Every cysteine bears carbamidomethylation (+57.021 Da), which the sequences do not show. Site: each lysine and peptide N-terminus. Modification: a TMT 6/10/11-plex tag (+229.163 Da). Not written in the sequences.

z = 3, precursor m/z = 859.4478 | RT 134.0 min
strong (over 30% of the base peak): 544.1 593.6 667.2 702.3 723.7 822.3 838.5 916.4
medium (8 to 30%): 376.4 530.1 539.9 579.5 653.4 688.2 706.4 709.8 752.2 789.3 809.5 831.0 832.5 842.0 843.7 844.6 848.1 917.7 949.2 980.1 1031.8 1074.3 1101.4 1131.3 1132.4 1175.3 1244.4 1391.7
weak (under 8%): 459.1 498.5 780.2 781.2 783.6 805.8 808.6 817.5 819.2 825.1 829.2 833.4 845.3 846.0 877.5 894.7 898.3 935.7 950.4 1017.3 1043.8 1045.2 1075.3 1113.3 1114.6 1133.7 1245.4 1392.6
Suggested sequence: MEGLECHVFIGGTPLSQDK (prob. 0.99)
Mods: only the fixed ones; Calculated monoisotopic mass: 2575.3180 Da; Mass error: +1.4 ppm; Cleavages seen: 12 of 18; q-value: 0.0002; Protein match: Probable ATP-dependent RNA helicase DDX20 (DDX20, Q9UHI6); Location: 157-175; Precursor neutral mass: 2575.322 Da; Stretches of unproven order: M1-E5, S16-D18
Matched peaks:
ion	m/z
y1	376.4
b7++	544.1
b8++	593.6
b9++	667.2
y4	706.4
b10++	723.7
b11++	752.2
b12++	780.2
b5	789.3
y5	819.2
b13++	831.0
y14++	894.7
y6	916.4
b6	949.2
y7	1017.3
y8	1074.3
y8 M+1	1075.3
b18++	1101.4
y9	1131.3
y9 M+1	1132.4
y10	1244.4
y10 M+1	1245.4
y11	1391.7
y11 M+1	1392.6

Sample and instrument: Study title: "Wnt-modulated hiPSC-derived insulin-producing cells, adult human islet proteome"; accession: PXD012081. Sample source (organism): Homo sapiens. Cells and islets lysed, FASP digestion, TMT 11-plex labelling, offline basic pH reversed-phase fractionation into 12 fractions; nanoLC (Accucore C18, 2.5 h gradient) on Orbitrap Fusion with multi-notch SPS-MS3 quantification. Recorded for this sample: run type: fraction series; material: hiPSC-derived pancreatic endocrine cells and adult pancreatic islets (mixed in TMT pool); extract: basic pH reversed-phase peptide fraction. Proteolysis: trypsin. Note that the data were acquired on Orbitrap Fusion with CID fragmentation. Fragments were measured at unit resolution, so match them within 0.5 m/z.